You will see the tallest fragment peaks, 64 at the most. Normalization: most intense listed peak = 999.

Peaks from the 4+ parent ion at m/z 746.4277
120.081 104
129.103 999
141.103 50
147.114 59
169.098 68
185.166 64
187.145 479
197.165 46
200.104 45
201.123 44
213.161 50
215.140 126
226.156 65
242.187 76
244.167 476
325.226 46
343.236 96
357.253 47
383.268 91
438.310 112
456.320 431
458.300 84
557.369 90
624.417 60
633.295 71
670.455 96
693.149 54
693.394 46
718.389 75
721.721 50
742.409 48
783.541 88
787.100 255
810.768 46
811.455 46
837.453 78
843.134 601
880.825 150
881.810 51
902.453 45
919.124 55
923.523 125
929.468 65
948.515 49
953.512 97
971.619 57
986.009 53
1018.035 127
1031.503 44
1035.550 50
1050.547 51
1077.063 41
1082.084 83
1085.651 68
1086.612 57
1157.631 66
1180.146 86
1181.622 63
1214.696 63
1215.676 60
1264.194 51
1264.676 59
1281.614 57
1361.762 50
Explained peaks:
y1 +K 147.114
y2 +P 244.167
y3 +L 357.253
y4 +T 458.300
y5 +V 557.369
y6 +I 670.455
y7 +L 783.541
y10 +NGM 1085.651
y11 +E 1214.696
y12 +F 1361.762
y18^2+ 953.512
y19^2+ +E 1018.035
y20^2+ +K 1082.084
y20^3+ 721.721
y22^2+ +PV 1180.146
y22^3+ 787.100
y23^2+ +A 1215.676
y23^3+ 810.768
y24^2+ +P 1264.194
y24^3+ 843.134
y25^3+ +L 880.825
y26^3+ +K 923.523
b2 +TI 215.140
b3 +K 343.236
b4 +L 456.320
b6 +PA 624.417
y1-18 129.103
y2-18 226.156
y7-18^2+ 383.268
b3-18 325.226
b4-18 438.310
a2 187.145
int(PA-28) 141.103
int(PA) 169.098
int(IV-28) 185.166
int(VT) 201.123
int(IV) 213.161
int(IK) 242.187
immonium F 120.081
Peptide: TIKLPAPVKEGNSSAKFENGMLIVTLPK
Estimated probability: 0.99
Modified residues: none; Elemental formula: C135H228N34O39S; Monoisotopic mass: 2981.6624 Da; Share of listed intensity explained: 81%; Bonds covered: 18 of 27; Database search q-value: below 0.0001; Taxon: Methanococcus maripaludis; Order not shown by the fragments: T1-I2, P7-V8, G11-K16, N19-M21

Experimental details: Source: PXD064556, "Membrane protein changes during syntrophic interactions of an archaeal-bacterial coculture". The study covers Nitratidesulfovibrio vulgaris str. Hildenborough and Methanococcus maripaludis S2. Sample details: material: whole cells; medium: CCMA medium, anaerobic, 37 °C; time: stationary phase. The digesting enzyme was trypsin. Measured on Orbitrap Exploris 480 (HCD).